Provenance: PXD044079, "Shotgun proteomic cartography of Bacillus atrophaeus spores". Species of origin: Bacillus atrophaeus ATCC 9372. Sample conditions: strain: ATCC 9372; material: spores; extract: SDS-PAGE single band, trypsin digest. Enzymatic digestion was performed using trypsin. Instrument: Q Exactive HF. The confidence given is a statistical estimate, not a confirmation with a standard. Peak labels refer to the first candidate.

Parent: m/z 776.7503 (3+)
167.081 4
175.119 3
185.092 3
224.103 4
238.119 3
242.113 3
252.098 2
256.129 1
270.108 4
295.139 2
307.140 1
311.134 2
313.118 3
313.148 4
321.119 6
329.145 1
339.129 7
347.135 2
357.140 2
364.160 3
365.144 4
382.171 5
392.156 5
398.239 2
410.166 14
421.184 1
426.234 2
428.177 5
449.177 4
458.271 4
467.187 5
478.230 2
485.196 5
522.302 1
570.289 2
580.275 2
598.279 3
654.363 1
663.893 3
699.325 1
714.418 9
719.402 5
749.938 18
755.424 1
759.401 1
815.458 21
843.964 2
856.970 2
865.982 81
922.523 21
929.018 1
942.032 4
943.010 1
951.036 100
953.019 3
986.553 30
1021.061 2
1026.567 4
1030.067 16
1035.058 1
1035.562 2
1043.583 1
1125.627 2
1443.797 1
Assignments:
  175.12 y1
  458.27 y4
  522.30 y10 2+
  663.89 y13 2+
  714.42 y14 2+
  749.94 y15 2+
  815.46 y16 2+
  865.98 y17 2+
  922.52 y18 2+
  951.04 y19 2+
  986.55 y20 2+
  1030.07 y21 2+
  719.40 y22 3+
  270.11 b3
  357.14 b4
  428.18 b5
  485.20 b6
  598.28 b7
  699.33 b8
  654.36 y6-NH3
  1026.57 y10-NH3
  1125.63 y11-NH3
  856.97 y17-H2O 2+
  942.03 y19-H2O 2+
  1021.06 y21-H2O 2+
  252.10 b3-H2O
  339.13 b4-H2O
  410.17 b5-H2O
  467.19 b6-H2O
  580.28 b7-H2O
  242.11 a3
  329.15 a4
  570.29 a7
  167.08 int. PS-H2O
  185.09 int. PS
  238.12 int. PSA-H2O
  256.13 int. PSA
  313.15 int. GPSA
  426.23 int. PSAGI
Assignment: DGPSAGITMATALVSALTGRPVSR
Conf.: 99%
Mods: none; Molecular formula: C98H170N30O33S; Theoretical neutral mass: 2327.2267 Da; Explained intensity: 87%; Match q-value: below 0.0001; Stretches of unproven order: D1-G2, A12-V14, S15-R20, P21-S23